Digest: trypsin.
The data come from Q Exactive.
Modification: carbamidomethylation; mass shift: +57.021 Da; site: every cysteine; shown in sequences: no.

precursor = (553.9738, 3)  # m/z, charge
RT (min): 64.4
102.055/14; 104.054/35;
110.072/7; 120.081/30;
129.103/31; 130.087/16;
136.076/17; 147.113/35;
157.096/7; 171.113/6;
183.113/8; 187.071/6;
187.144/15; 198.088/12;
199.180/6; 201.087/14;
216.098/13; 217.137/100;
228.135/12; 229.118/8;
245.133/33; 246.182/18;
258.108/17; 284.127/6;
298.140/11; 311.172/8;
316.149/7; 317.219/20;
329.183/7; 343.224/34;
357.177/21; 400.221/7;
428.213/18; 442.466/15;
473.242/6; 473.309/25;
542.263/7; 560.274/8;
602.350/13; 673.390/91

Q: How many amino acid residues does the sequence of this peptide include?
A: Residue count: 16.

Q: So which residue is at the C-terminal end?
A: Lysine, i.e. K.

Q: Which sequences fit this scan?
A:
1. MLLDSVNTIAEGVAVK, 0.99

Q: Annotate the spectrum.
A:
m/z 217.137: a2
m/z 673.390: y7
m/z 147.113: y1
m/z 104.054: immonium M
m/z 245.133: b2
m/z 129.103: y1-H2O
m/z 473.309: y5
m/z 357.177: internal-AEGV
m/z 317.219: y3
m/z 246.182: y2
m/z 258.108: internal-AEG
m/z 130.087: y1-NH3
m/z 201.087: internal-AE
m/z 102.055: immonium E
m/z 602.350: y6
m/z 216.098: internal-NT
m/z 198.088: internal-NT-H2O
m/z 228.135: internal-GVA
m/z 298.140: internal-LDS-H2O
m/z 229.118: internal-LD
m/z 560.274: b5
m/z 311.172: internal-NTI-H2O
m/z 329.183: internal-NTI
m/z 542.263: b5-H2O
m/z 316.149: internal-LDS
m/z 400.221: internal-NTIA
m/z 157.096: internal-GV
m/z 171.113: internal-VA
m/z 187.071: internal-EG
m/z 473.242: b4

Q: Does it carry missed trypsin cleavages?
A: No missed cleavages.